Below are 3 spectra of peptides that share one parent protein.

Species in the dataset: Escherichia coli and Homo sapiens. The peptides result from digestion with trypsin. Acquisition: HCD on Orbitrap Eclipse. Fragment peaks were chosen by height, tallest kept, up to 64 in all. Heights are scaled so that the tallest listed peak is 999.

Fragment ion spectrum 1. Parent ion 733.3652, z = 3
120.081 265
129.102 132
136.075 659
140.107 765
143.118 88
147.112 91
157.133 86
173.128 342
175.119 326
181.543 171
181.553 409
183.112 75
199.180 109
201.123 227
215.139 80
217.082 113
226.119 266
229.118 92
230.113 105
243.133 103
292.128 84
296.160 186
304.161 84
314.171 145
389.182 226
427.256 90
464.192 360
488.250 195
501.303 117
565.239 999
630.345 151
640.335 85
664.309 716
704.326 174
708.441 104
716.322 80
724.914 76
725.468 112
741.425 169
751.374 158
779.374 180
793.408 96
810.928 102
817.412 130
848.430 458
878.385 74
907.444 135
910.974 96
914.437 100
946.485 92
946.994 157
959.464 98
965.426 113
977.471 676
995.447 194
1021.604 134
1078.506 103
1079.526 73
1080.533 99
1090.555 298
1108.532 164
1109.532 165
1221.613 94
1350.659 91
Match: AGYPQYVSEILEK[+56.0262]VTC[+57.0215]ER - 0.90
Explained peaks:
565.239	y4
664.309	y5
977.471	y7
136.075	immonium Y
848.430	y6
464.192	y3
173.128	int(VT-28)
175.119	y1
1090.555	y8
226.119	int(PQ)
201.123	int(VT)
389.182	b4
488.250	int(PQYV)
995.447	b9
296.160	int(EK[+56.0262]-18)
779.374	b7
704.326	int(PQYVSE)
1109.532	b10+i
1108.532	b10
751.374	a7
314.171	int(EK[+56.0262])
217.082	int(SE)
243.133	int(EI)
1080.533	a10
959.464	y7-18
1221.613	b11
1350.659	b12
427.256	int(LEK[+56.0262])
304.161	y2
292.128	b3
215.139	int(EI-28)
183.112	int(VT-18)

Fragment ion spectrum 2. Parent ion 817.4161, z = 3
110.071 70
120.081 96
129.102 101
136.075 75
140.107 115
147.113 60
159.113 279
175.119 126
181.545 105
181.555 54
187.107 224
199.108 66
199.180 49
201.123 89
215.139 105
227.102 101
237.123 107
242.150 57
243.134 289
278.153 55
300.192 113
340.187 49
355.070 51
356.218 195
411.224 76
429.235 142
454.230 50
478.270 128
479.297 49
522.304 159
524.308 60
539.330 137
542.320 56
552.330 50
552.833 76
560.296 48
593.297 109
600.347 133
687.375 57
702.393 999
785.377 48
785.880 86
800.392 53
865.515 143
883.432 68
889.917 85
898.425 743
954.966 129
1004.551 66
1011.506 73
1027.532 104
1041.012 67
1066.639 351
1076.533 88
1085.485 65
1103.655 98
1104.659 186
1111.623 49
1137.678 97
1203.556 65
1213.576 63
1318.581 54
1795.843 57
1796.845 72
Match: SVLELIPELNEKEEAYN[+0.9840]SLMK - 0.99
Explained peaks:
898.425	y15(2+)
159.113	a2
187.107	b2
356.218	int(LEL)
429.235	b4
954.966	y16(2+)
478.270	y4
300.192	b3
593.297	y5
129.102	y1-18
785.880	y13(2+)+i
889.917	y15-17(2+)
411.224	b4-18
136.075	immonium Y
1011.506	y17(2+)
1796.845	y15+i
1085.485	y9
1213.576	y10
524.308	b5-18
147.113	y1
1795.843	y15
542.320	b5
278.153	y2
454.230	int(PELN)
340.187	int(IPE)
785.377	y13(2+)

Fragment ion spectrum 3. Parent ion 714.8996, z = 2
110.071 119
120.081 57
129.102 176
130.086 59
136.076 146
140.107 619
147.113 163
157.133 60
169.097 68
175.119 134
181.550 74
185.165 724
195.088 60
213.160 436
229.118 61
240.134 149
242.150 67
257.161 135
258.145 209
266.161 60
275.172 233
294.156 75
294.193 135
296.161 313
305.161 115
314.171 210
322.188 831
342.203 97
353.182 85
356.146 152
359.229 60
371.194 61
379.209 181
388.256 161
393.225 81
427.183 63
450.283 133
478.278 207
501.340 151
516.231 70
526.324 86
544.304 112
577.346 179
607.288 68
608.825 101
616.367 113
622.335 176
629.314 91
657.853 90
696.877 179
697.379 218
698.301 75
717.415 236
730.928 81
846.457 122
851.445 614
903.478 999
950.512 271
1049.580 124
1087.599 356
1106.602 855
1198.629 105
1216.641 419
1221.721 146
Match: LVEK[+56.0262]GETDLIQK - 0.90
Explained peaks:
903.478	y8
185.165	a2
213.160	b2
1216.641	y10
1087.599	y9
717.415	y6
275.172	y2
258.145	y2-17
129.102	y1-18
147.113	y1
388.256	y3
501.340	y4
257.161	y2-18
846.457	y7
616.367	y5
544.304	y9(2+)
1198.629	y10-18
608.825	y10(2+)
342.203	b3
526.324	b4
353.182	int(EK[+56.0262]G-18)
371.194	int(EK[+56.0262]G)
130.086	y1-17

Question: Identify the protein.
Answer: Leucine-rich PPR motif-containing protein, mitochondrial (LRPPRC, P42704, Homo sapiens).

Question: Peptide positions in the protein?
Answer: AGYPQYVSEILEKVTCER (315-332), LVEKGETDLIQK (865-876), SVLELIPELNEKEEAYNSLMK (1306-1326).

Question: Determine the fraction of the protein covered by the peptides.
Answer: Sequence coverage: 51/1394 residues, 4%.